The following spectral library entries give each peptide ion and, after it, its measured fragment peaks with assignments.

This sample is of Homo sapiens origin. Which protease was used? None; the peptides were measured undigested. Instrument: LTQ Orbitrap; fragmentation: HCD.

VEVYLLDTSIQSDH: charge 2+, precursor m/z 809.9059
110.071 | 216 (immonium H)
120.080 | 244
126.054 | 71
129.102 | 438
136.075 | 404 (immonium Y)
138.054 | 89
141.101 | 67
155.081 | 65
156.076 | 138 (y1)
183.149 | 60
184.073 | 68
197.128 | 61
201.123 | 344 (a2)
215.138 | 70
226.117 | 95
226.154 | 72
229.117 | 999 (b2)
235.143 | 129 (internal VY-CO)
249.159 | 101 (internal YL-CO)
263.138 | 142 (internal VY)
271.103 | 87 (y2)
277.153 | 111 (internal YL)
299.137 | 68
328.185 | 339 (b3)
342.201 | 132 (internal LLD)
358.134 | 141 (y3)
373.185 | 70
376.219 | 65 (internal VYL)
392.180 | 198 (internal EVY)
418.206 | 86
463.255 | 86 (a4)
468.181 | 107 (y4-H2O)
469.166 | 159 (y4-NH3)
486.193 | 134 (y4)
487.253 | 71
491.248 | 100 (b4)
505.263 | 146 (internal EVYL)
514.263 | 67
531.289 | 105
599.277 | 102 (y5)
646.314 | 63 (y11 2+)
672.376 | 61
685.925 | 67
686.309 | 100 (y6)
695.699 | 60
696.272 | 60
707.446 | 123
729.899 | 77
755.538 | 64
765.841 | 67
779.368 | 67
787.356 | 201 (y7)
792.500 | 488
799.397 | 71
801.828 | 100
872.161 | 61
902.382 | 296 (y8)
915.586 | 64
1015.465 | 492 (y9)
1118.315 | 62
1128.550 | 259 (y10)
1291.605 | 154 (y11)
1292.615 | 168 (y11 13C)
1391.681 | 84
Reliability: 0.99